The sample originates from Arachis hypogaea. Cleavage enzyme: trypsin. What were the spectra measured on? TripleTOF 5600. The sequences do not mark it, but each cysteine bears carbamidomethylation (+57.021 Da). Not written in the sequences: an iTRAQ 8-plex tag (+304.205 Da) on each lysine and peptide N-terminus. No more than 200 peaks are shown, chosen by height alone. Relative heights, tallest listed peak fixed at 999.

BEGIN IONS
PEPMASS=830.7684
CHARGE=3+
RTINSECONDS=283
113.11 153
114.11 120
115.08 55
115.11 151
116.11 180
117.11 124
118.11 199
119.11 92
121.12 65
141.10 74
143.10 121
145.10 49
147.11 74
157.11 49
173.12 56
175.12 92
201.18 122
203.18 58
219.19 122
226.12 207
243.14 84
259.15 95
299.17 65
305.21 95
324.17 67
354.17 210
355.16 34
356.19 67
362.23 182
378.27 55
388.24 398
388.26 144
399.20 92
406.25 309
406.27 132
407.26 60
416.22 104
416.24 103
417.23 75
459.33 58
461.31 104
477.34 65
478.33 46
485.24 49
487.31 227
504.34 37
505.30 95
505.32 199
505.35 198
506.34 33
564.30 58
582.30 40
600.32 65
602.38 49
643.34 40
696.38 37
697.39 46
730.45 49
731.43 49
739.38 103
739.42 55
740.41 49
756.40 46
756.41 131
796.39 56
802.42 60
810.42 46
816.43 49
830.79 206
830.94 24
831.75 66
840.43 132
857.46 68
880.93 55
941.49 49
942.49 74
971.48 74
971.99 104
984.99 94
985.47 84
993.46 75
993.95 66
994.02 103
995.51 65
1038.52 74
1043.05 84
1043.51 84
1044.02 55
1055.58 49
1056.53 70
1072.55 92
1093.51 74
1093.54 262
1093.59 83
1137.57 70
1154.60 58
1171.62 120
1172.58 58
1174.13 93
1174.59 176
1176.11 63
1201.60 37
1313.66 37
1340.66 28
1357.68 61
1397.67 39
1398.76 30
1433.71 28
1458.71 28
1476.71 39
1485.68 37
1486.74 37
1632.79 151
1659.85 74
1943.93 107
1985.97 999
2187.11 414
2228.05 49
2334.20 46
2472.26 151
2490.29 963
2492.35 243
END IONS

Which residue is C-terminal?
R, arginine.

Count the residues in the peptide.
Number of residues: 21.

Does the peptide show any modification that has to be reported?
No reportable modification.

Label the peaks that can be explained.
y1 175.12
y4 416.22
y7 756.41
y8 857.46
y10 1072.55
y11 1171.62
y13 1357.68
y14 1458.71
y16 1632.79
y17^2 880.93
y19 1985.97
b1 406.25
b2 505.32
b3 602.38
b4 730.45
y4-NH3 399.20
y7-NH3 739.38
y8-NH3 840.43
y9-NH3 941.49
y11-NH3 1154.60
y13-NH3 1340.66
b2-H2O 487.31
a1 378.27
a2 477.34
parent 2490.29
int(PSRPSG) 582.30
whole tag 305.21
tag reporter 113.11
tag reporter 114.11
tag reporter 115.11
tag reporter 116.11
tag reporter 117.11
tag reporter 118.11
tag reporter 119.11
tag reporter 121.12

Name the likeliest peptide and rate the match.
TVPQQSSTGEVNTTPSRPSGR - secure

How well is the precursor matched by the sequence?
With a calculated m/z of 830.7665, the error comes to +2.3 ppm.